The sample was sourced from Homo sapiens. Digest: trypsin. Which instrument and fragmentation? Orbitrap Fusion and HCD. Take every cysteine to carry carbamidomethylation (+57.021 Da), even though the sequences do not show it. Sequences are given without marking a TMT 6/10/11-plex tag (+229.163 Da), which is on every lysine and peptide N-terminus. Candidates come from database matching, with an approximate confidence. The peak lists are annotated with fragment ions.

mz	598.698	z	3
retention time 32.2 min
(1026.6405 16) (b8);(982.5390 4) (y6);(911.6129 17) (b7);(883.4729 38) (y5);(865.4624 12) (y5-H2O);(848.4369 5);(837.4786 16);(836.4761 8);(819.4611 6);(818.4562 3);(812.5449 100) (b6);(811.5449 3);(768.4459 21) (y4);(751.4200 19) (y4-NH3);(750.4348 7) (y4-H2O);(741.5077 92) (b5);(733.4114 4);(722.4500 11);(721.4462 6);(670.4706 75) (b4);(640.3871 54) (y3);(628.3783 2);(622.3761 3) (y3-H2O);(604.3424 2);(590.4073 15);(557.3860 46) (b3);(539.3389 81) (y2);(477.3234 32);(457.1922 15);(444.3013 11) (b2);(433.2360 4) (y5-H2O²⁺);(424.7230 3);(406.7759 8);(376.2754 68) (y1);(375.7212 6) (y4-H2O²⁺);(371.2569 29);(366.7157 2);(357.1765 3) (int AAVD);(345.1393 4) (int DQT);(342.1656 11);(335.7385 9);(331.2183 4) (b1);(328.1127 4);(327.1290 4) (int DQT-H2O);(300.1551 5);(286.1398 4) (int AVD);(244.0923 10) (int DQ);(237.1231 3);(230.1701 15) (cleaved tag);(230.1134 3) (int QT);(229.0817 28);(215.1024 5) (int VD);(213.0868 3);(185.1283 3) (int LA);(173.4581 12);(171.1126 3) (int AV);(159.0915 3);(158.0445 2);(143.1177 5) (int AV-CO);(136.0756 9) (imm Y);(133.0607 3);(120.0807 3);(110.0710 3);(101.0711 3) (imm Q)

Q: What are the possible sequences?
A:
1) TLLLAAVDQTYK | 0.99

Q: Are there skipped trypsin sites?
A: No, none.

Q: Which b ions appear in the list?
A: b1, b2, b3, b4, b5, b6, b7 and b8.

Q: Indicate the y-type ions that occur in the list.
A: y1, y2, y3, y4, y5 and y6.